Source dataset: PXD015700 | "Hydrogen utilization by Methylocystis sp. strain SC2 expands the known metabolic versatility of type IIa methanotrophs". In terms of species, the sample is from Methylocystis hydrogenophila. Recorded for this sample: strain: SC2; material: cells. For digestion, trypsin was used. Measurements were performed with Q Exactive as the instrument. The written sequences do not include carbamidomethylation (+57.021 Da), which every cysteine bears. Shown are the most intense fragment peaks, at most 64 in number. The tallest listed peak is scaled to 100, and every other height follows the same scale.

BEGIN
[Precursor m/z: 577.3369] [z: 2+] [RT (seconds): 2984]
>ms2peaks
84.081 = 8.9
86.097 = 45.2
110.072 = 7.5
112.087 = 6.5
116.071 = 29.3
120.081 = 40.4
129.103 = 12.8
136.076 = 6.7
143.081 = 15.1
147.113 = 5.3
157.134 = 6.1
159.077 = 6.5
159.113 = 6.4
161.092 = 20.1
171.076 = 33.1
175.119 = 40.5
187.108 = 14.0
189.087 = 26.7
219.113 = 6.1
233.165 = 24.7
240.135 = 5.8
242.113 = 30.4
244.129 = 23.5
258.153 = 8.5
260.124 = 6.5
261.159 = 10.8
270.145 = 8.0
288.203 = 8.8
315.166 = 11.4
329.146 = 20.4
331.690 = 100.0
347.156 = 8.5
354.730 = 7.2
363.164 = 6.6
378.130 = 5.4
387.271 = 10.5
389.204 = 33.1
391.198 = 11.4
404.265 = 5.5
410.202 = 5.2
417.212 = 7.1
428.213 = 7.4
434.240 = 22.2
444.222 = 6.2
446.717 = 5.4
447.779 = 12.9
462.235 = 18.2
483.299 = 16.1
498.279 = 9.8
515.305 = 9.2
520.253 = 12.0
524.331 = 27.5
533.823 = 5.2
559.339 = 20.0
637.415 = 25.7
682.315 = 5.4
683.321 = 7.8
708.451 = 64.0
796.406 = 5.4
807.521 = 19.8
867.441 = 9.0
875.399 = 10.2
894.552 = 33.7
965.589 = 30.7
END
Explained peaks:
175.12  y1 +R
288.20  y2 +L
387.27  y3 +V
524.33  y4 +H
637.42  y5 +L
708.45  y6 +A
354.73  y6(2+)
807.52  y7 +V
404.27  y7(2+)
894.55  y8 +S
447.78  y8(2+)
965.59  y9 +A
483.30  y9(2+)
533.82  y10(2+) +T
189.09  b2 +ST
260.12  b3 +A
347.16  b4 +S
171.08  b2-H2O
242.11  b3-H2O
329.15  b4-H2O
428.21  b5-H2O
161.09  a2
159.08  AS internal
159.11  SV-CO internal
187.11  SV internal
86.10  imm. L/I
110.07  imm. H
112.09  imm. R-NH3
Sequence: STASVALHVLR 0.99
Modifications: none
Molecular formula: C50H88N16O15
Calculated mass: 1152.6615 Da
Measured neutral mass: 1152.659 Da
Order not fixed by the main ion series: none